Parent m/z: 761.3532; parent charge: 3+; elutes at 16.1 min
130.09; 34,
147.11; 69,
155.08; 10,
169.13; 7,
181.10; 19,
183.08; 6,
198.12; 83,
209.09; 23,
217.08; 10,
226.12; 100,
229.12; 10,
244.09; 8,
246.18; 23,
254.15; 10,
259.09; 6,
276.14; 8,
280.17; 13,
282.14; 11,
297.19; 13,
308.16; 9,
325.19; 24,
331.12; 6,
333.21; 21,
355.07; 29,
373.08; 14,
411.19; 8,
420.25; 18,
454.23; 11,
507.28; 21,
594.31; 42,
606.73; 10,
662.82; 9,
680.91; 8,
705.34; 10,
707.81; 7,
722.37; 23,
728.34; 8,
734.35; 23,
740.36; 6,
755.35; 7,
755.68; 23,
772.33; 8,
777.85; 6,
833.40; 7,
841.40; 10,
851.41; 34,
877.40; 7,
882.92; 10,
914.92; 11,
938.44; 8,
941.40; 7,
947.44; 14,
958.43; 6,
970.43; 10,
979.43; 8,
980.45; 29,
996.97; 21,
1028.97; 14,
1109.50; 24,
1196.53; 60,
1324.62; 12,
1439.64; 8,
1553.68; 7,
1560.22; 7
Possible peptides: {"[Acetyl]-QAVEMKNDKSEEEQSSSSVK": "moderate", "QAVEMK[Acetyl]NDKSEEEQSSSSVK": "very weak"}
Positional isomers that this scan does not fully resolve.
Protein match: Heterogeneous nuclear ribonucleoproteins C1/C2 (HNRNPC, P07910); Taxon: Homo sapiens; Neutral mass: 2281.038 Da
Peaks accounted for (first sequence): 147.11 is y1; 1196.53 is y11; 594.31 is y6; 130.09 is y1-NH3; 851.41 is y8; 980.45 is y9; 1109.50 is y10; 722.37 is y7; 755.68 is p-NH3^3+; 246.18 is y2; 507.28 is y5; 333.21 is y3; 420.25 is y4; 1324.62 is y12; 229.12 is internal VE; 217.08 is internal SE; 841.40 is y15^2+; 705.34 is y7-NH3; 662.82 is y12^2+; 1439.64 is y13; 772.33 is b13-NH3^2+; 941.40 is b8-NH3; 755.35 is p-H2O^3+; 833.40 is y8-H2O; 707.81 is b12-NH3^2+; 1553.68 is y14; 958.43 is b8; 259.09 is internal EE

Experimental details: The analysed material came from Homo sapiens. Experimental condition: clinical group: histologically normal; time: fetal; material: heart; extract: SDS-PAGE gel protein fractionation; method: gel fractionation, LTQ Orbitrap Velos; fraction: 17. Proteolysis: trypsin. Fragmentation method: HCD.